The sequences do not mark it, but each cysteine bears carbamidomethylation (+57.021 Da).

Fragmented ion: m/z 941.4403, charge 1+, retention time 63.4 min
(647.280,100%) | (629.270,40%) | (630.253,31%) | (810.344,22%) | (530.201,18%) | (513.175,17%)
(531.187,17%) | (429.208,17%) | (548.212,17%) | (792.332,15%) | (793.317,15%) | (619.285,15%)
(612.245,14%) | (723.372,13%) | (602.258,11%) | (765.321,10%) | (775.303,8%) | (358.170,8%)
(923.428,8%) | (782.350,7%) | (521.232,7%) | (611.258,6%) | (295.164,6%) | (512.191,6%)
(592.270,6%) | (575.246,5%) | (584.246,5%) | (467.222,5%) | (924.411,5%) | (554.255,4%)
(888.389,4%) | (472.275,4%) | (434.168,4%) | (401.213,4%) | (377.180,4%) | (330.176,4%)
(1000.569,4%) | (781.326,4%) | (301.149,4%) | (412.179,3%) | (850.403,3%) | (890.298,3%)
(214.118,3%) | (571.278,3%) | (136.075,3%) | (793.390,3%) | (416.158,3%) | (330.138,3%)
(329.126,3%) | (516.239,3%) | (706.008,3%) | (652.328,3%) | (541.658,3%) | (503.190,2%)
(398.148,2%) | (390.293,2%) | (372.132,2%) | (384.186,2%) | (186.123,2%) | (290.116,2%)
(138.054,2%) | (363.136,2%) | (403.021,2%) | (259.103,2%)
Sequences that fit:
* SMAGSNVYL (0.99)
Modified residues: none
Molecular formula: C40H64N10O14S
Mass error: +0.6 ppm
Explained intensity: 66%
Bonds covered: 6 of 8
Precursor neutral mass: 940.433 Da
Marked peaks: {"295.164": "y2", "652.328": "y6", "723.372": "y7", "290.116": "b3", "434.168": "b5", "548.212": "b6", "647.280": "b7", "810.344": "b8", "329.126": "b4-H2O", "416.158": "b5-H2O", "530.201": "b6-H2O", "531.187": "b6-NH3", "629.270": "b7-H2O", "630.253": "b7-NH3", "792.332": "b8-H2O", "793.317": "b8-NH3", "619.285": "a7", "782.350": "a8", "923.428": "p-H2O", "924.411": "p-NH3", "186.123": "NV-CO internal", "214.118": "NV internal", "259.103": "GSN internal", "301.149": "SNV internal", "330.138": "AGSN internal", "358.170": "GSNV internal", "377.180": "NVY internal", "136.075": "imm(Y)"}

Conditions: PMA-differentiated THP-1 cells infected with BCG-GFP; lysis, immunoprecipitation with W6/32 (HLA class I), acid elution, RP-HPLC cleanup into two pooled fractions (odd/even); nanoLC-MS/MS on Orbitrap Fusion Lumos, HCD, searched with no enzyme specificity. Conditions of this sample: organism: Homo sapiens infected with Mycobacterium bovis BCG; strain: THP-1; material: macrophage-like cells (PMA-differentiated); treatment: infection with BCG-GFP; extract: HLA class I-bound peptides (W6/32 immunoprecipitation); fraction: pooled odd HPLC fractions. Digestion: none; peptides measured without protease treatment. The experiment used Orbitrap Fusion Lumos as its mass spectrometer.